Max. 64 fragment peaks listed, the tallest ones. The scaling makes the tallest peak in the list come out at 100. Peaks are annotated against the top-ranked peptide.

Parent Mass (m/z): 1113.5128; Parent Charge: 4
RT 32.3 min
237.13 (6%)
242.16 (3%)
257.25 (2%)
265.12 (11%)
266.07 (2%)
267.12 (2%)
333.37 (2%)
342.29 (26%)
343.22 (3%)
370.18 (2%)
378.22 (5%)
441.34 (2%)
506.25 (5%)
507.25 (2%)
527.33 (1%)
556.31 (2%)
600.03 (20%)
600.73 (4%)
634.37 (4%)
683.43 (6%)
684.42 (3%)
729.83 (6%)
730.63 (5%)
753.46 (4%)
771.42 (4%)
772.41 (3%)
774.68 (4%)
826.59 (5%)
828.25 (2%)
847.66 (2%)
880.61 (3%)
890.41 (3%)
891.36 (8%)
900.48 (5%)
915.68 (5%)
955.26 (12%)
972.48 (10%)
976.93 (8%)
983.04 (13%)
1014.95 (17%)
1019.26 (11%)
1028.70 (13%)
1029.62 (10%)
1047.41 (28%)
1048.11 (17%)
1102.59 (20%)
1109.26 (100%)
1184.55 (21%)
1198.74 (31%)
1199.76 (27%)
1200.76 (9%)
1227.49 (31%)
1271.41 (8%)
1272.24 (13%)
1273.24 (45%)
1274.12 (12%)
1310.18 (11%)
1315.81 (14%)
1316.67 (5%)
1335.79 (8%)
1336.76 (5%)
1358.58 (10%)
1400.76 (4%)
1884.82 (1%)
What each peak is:
mz,ion
683.43,y6
342.29,y6^2
880.61,y17^2
1272.24,y24^2
1400.76,y26^2 +KE
1184.55,y33^3
1273.24,y35^3 +HE
1358.58,y37^3 +QQ
265.12,b2 +TY
378.22,b3 +L
506.25,b4 +Q
634.37,b5 +Q
771.42,b6 +H
900.48,b7 +E
1227.49,b10 +ETP
826.59,b14^2
890.41,b15^2 +K
1310.18,y36-H2O^3
753.46,b6-H2O
237.13,a2
955.26,b16^2 or b25^3
1315.81,b36-H2O^3 or y36^3
1109.26,precursor-H2O^4
507.25,b4 iso1
684.42,y6 iso1
First choice: TYLQQHEETPASHEKEGYHQLNAGIEGCCSGIQEPPRASR
Chance of being right: 90%
Mods: none; Error: -5.3 ppm; Backbone bonds with an ion: 12 of 39; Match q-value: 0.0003; Source protein: Protein Shroom2 (Shroom2, A2ALU4); Position in protein: 539-578; Order taken from the database: T1-Y2, E8-P10, A11-E14, G17-A23, G24-E34, P35-R40

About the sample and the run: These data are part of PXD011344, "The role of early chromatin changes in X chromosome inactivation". Sample from Mus musculus. The sample: strain: TX1072 female embryonic stem cell line or derived clone; material: embryonic stem cell nuclear extract; extract: anti-FLAG immunoprecipitation, on-bead digest. Proteins were subjected to digestion with trypsin. Instrument and fragmentation method: Orbitrap Fusion, HCD. Expect fragment mass errors of up to 0.5 m/z.